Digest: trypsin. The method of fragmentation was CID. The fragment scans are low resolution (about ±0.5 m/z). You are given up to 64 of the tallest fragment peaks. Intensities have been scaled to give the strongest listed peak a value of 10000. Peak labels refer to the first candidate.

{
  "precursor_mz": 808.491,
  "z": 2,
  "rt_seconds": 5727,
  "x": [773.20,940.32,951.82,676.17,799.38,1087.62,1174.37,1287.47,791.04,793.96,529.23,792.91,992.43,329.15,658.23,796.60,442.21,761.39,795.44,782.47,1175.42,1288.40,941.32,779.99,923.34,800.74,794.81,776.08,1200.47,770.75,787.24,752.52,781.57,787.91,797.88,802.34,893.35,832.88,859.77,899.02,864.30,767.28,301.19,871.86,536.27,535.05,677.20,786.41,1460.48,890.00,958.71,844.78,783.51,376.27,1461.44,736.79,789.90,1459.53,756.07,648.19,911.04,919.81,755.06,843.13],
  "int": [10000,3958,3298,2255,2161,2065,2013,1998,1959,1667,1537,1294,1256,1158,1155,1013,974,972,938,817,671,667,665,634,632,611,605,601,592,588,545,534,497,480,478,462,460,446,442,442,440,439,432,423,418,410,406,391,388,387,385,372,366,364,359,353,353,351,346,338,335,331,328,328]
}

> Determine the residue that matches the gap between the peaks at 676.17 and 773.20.
Between the peaks lies a gap of 97.03, matching proline (P), for which the residue mass is 97.05.

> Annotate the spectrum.
786.41 (y8) | 940.32 (y10) | 1174.37 (y12) | 1287.47 (y13) | 329.15 (b1) | 442.21 (b2) | 676.17 (b4) | 773.20 (b5) | 1200.47 (b10) | 923.34 (y10-NH3) | 658.23 (b4-H2O) | 301.19 (a1) | 648.19 (a4) | 802.34 (a6) | 529.23 (y5 or b3) | 1087.62 (y11 or b9) | 799.38 (parent-H2O^2) | 677.20 (b4 13C) | 941.32 (y10 13C) | 1175.42 (y12 13C) | 1288.40 (y13 13C)

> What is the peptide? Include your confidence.
(tmt)-VLSFPGGSLLLAGR, 0.99

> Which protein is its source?
Cytoplasmic dynein 2 heavy chain 1 (Dync2h1, Q45VK7), residues 2643 to 2656.

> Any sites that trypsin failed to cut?
Zero.

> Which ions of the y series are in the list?
y8, y10, y12 and y13.